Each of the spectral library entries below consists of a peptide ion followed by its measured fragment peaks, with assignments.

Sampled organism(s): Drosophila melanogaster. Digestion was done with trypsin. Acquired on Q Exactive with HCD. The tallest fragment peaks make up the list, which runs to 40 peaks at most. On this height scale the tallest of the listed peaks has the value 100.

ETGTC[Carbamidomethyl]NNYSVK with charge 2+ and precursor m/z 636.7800
102.06 Th, 23 [a1]
129.10 Th, 48 [y1-H2O]
130.09 Th, 56 [y1-NH3]
131.08 Th, 49
133.04 Th, 40 [Imm-C(cam)]
133.06 Th, 29
136.08 Th, 60 [Imm-Y]
140.07 Th, 100
141.07 Th, 20
147.11 Th, 90 [y1]
158.08 Th, 35
158.09 Th, 19
159.08 Th, 49
167.08 Th, 20
175.12 Th, 66
185.09 Th, 48
195.08 Th, 62
203.10 Th, 37 [a2]
213.09 Th, 30 [b2-H2O]
228.82 Th, 16
229.13 Th, 18
246.18 Th, 33 [y2]
250.12 Th, 43
275.08 Th, 28
276.07 Th, 30
278.11 Th, 73
333.21 Th, 66 [y3]
347.14 Th, 17
353.15 Th, 23
371.16 Th, 17 [b4-H2O]
372.10 Th, 17
389.12 Th, 27 [C[Carbamidomethyl]NN internal]
391.20 Th, 20
392.20 Th, 31
496.28 Th, 30 [y4]
573.34 Th, 64
610.32 Th, 17 [y5]
620.33 Th, 50
724.36 Th, 26 [y6]
884.39 Th, 32 [y7]
How sure: high

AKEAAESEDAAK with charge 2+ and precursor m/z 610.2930
110.89 Th, 3
111.09 Th, 3
126.86 Th, 2
129.10 Th, 100 [y1-H2O]
130.09 Th, 6 [y1-NH3]
136.08 Th, 3
139.09 Th, 3
147.11 Th, 12 [y1]
183.11 Th, 4 [b2-NH3]
195.11 Th, 3
200.14 Th, 17 [b2]
201.09 Th, 6 [EA internal]
203.07 Th, 3
218.15 Th, 9 [y2]
228.78 Th, 5
240.13 Th, 4
272.12 Th, 4 [EAA internal]
285.01 Th, 3
286.14 Th, 7
288.12 Th, 3 [AES internal]
289.19 Th, 11 [y3]
311.17 Th, 3 [b3-H2O]
329.18 Th, 6 [b3]
332.11 Th, 4 [SED internal]
355.07 Th, 3
400.22 Th, 3 [b4]
404.21 Th, 12 [y4]
461.15 Th, 3 [ESED internal]
532.19 Th, 3
533.26 Th, 3 [y5]
599.98 Th, 3
603.22 Th, 3
620.29 Th, 8 [y6]
749.32 Th, 4 [y7]
820.37 Th, 4 [y8]
891.40 Th, 9 [y9]
1020.44 Th, 6 [y10]
How sure: high

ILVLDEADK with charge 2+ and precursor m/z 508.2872
101.07 Th, 18
120.08 Th, 31
129.10 Th, 48 [y1-H2O]
130.09 Th, 27 [y1-NH3]
133.06 Th, 29
136.08 Th, 22
147.11 Th, 27 [y1]
175.12 Th, 25
185.16 Th, 71 [LV-CO internal]
187.14 Th, 39
199.18 Th, 100 [a2]
204.01 Th, 17
213.16 Th, 20 [LV internal]
216.10 Th, 24
226.61 Th, 38
226.64 Th, 34
227.18 Th, 47 [b2]
244.85 Th, 17
245.08 Th, 27 [DE internal]
262.14 Th, 30 [y2]
303.77 Th, 30
333.18 Th, 30 [y3]
577.25 Th, 35 [y5]
600.04 Th, 19
690.33 Th, 23 [y6]
789.40 Th, 21 [y7]
How sure: high

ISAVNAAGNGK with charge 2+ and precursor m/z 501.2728
101.07 Th, 11
110.07 Th, 10
129.07 Th, 15
129.10 Th, 75 [y1-H2O]
130.09 Th, 45 [y1-NH3]
143.12 Th, 12
147.11 Th, 100 [y1]
158.09 Th, 14
169.13 Th, 10
173.13 Th, 18 [a2]
175.12 Th, 53
183.11 Th, 28 [b2-H2O]
187.11 Th, 8 [y2-NH3]
196.14 Th, 60
197.13 Th, 38
200.14 Th, 9
201.12 Th, 9 [b2]
204.13 Th, 11 [y2]
214.12 Th, 25
214.15 Th, 92
224.14 Th, 77
225.12 Th, 13
242.15 Th, 65
242.19 Th, 12
254.15 Th, 21 [b3-H2O]
260.20 Th, 91
271.18 Th, 22
285.16 Th, 8 [AVN internal]
288.20 Th, 55
303.77 Th, 12
318.18 Th, 9 [y3]
337.22 Th, 26
355.23 Th, 13
375.20 Th, 20 [y4]
446.23 Th, 17 [y5]
483.33 Th, 51
484.32 Th, 66
517.28 Th, 13 [y6]
570.33 Th, 13
631.31 Th, 14 [y7]
How sure: high